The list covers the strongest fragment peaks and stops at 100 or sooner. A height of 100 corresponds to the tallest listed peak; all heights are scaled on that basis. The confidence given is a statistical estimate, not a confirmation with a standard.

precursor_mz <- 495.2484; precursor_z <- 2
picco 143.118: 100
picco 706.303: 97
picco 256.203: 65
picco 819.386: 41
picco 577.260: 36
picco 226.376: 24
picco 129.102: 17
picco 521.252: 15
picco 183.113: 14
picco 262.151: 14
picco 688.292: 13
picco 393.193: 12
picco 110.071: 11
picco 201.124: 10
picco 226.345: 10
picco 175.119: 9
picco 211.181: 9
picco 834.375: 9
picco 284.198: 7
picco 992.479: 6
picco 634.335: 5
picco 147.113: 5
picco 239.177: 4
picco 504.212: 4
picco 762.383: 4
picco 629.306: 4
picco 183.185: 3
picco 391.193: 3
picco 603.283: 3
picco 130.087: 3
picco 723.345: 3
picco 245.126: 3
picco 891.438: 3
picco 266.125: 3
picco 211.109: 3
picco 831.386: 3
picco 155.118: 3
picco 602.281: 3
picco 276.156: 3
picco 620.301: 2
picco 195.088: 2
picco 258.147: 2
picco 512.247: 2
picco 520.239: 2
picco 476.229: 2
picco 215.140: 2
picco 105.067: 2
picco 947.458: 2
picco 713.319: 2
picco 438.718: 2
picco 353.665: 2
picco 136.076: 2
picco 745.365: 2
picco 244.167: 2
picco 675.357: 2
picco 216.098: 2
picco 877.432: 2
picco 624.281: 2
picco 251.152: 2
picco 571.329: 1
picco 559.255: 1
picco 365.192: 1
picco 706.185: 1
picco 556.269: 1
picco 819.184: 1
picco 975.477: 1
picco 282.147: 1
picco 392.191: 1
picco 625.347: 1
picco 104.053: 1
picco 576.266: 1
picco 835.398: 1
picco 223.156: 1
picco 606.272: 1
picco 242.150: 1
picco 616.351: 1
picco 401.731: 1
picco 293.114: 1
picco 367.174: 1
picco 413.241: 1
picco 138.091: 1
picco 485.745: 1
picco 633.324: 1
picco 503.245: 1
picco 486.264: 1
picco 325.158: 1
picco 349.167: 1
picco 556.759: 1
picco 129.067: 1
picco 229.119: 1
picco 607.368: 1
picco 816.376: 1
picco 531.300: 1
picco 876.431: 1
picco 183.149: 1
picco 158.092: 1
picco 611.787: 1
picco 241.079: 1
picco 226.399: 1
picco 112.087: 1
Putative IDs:
#1 (+57.02)-LLEGEESR - 0.85
PTMs: carbamidomethylation on the N-terminus | Elemental formula: C40H68N12O17 | Calculated monoisotopic mass: 988.4825 Da | Share of listed intensity explained: 59% | Backbone bonds with an ion: 7 of 7 | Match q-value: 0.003 | Residues the ladder does not order: none
Peaks accounted for:
a1: 143.118
y6: 706.303
a2: 256.203
y7: 819.386
y5: 577.260
y2: 262.151
y6-H2O: 688.292
y1: 175.119
b2: 284.198
y3: 391.193
y2-NH3: 245.126
y4: 520.239
b3: 413.241
y1-NH3: 158.092
immonium R-NH3: 112.087

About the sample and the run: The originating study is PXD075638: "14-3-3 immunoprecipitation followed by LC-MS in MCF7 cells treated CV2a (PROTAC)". Species: Homo sapiens. Sample conditions: strain: MCF7; material: cells; extract: pan-14-3-3 immunoprecipitation. Proteins were cut into peptides with trypsin. The measurements used Orbitrap Exploris 480 as the mass spectrometer and HCD for fragmentation.